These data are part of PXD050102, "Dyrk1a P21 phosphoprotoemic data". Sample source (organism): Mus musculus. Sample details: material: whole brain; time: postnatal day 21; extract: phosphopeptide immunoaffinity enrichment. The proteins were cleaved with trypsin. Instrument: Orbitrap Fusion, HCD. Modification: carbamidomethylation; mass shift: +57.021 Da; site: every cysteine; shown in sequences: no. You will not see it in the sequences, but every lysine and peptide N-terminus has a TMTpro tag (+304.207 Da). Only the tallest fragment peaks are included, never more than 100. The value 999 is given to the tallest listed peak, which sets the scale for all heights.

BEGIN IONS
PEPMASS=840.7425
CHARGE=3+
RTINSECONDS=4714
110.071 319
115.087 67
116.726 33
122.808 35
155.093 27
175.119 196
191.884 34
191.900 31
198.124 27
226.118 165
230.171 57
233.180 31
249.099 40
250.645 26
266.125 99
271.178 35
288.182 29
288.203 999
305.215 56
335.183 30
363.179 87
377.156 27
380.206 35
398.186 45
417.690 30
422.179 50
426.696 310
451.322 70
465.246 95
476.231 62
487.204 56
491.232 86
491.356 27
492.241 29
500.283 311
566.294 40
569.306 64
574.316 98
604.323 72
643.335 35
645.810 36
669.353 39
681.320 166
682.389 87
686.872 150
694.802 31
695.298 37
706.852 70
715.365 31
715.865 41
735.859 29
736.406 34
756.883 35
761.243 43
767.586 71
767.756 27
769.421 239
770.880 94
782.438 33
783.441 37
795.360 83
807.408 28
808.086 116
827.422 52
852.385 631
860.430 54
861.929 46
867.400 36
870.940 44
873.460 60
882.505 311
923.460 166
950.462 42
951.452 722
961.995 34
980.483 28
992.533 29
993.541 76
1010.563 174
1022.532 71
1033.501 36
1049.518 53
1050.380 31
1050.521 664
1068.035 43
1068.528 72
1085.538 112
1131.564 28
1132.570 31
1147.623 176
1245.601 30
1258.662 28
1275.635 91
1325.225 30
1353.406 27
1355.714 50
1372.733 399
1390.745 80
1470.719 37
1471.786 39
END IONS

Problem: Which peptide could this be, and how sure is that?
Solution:
  CTDNGVVPQHQLSIS(+79.97)PDIR (confidence 99%)

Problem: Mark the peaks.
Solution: y1 175.119, y2 288.203, y4 500.283, y4++ 250.645, y7 867.400, y8 980.483, y10 1245.601, y12 1470.719, y12++ 735.859, b1 465.246, b2 566.294, b3 681.320, b4 795.360, b5 852.385, b6 951.452, b7 1050.521, b9 1275.635, b10++ 706.852, b11++ 770.880, b12++ 827.422, b13++ 870.940, y2-NH3 271.178, y5-H3PO4 569.306, y6-H3PO4 682.389, y7-H3PO4 769.421, y8-H3PO4 882.505, y9-H3PO4 1010.563, y10-H3PO4 1147.623, y10-H3PO4++ 574.316, y12-H3PO4 1372.733, y12-H3PO4++ 686.872, y13-H3PO4++ 736.406, b7-NH3 1033.501, b13-H2O++ 861.929, b15-H3PO4++ 961.995, b17-H3PO4++ 1068.035, a6 923.460, a7 1022.532, precursor-H3PO4+++ 808.086, internal PQ-CO 198.124, internal PQ 226.118, internal QH 266.125, internal PQH 363.179, internal PQHQL 604.323, imm H 110.071, tag ion 305.215, b17-H3PO4++ iso1 1068.528

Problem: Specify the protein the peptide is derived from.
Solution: Adenylate cyclase type 9 (Adcy9, P51830), residues 1245 to 1263.

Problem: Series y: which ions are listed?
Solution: y1, y2, y4, y7, y8, y10 and y12.

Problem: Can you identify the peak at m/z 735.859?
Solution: The ion at m/z 735.859 is y12++, corresponding to the last 12 residues (PQHQLSISPDIR), charge 2+.